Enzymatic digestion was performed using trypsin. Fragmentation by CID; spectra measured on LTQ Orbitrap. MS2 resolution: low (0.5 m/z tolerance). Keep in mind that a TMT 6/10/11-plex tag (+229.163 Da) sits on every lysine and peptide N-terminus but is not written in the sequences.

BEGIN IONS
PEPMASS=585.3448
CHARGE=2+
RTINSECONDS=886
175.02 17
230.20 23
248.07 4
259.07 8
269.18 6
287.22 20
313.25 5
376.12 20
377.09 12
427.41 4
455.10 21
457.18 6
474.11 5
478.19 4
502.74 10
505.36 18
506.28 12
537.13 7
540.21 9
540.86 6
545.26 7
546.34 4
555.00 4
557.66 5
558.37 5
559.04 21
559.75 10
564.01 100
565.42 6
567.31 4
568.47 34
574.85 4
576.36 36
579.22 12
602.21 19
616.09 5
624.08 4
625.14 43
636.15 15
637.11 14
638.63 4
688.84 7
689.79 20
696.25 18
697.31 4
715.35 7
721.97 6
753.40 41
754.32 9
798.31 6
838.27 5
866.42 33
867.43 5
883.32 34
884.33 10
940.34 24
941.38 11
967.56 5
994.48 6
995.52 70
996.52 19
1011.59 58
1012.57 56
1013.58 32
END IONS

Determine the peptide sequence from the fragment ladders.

The neutral mass is 1168.675 Da for the 2+ precursor at m/z 585.3448.

Reading the y ions from the C-terminus, with water plus a proton (19.018) as the start:
y1 175.02: +156.00 = R
y(n) 474.11: +299.09 = a gap that could be L/I + W
y(n) 545.26: +71.15 = A
y(n) 602.21: +56.95 = G
y(n) 715.35: +113.14 = L/I
y(n) 883.32: +167.97 = a gap that could be A + P
Remaining mass between the last y ion and MH+: 286.36 = G with the terminal +229.16

b ladder, read from the N-terminal end, beginning with a proton (1.007):
b1 287.22: +286.21 = G with the terminal +229.16
b3 455.10: +167.88 = a gap that could be A + P
b4 568.47: +113.37 = L/I
b5 625.14: +56.67 = G
b6 696.25: +71.11 = A
b7 753.40: +57.15 = G
b8 866.42: +113.02 = L/I
b9 995.52: +129.10 = E
How far from the last b ion to MH+ minus water? 156.15 = R

Reading, N- to C-terminus: G<gap 167.88>LGAGLER (unresolved stretches are given as masses). Read L as L or I.

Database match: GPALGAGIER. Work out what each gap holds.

The gap of 167.88 is PA, calculated 168.090.
Calculated mass 1168.677 Da; observed 1168.675 Da.

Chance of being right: 99%
Interpreted peaks: 175.02 y1, 259.07 a1, 287.22 b1, 455.10 b3, 457.18 y4-NH3, 474.11 y4, 540.21 a4, 545.26 y5, 568.47 b4, 576.36 p-H2O++, 602.21 y6, 625.14 b5, 696.25 b6, 715.35 y7, 753.40 b7, 754.32 b7 isotope, 866.42 b8, 867.43 b8 isotope, 883.32 y9, 884.33 y9 isotope, 967.56 a9, 995.52 b9, 996.52 b9 isotope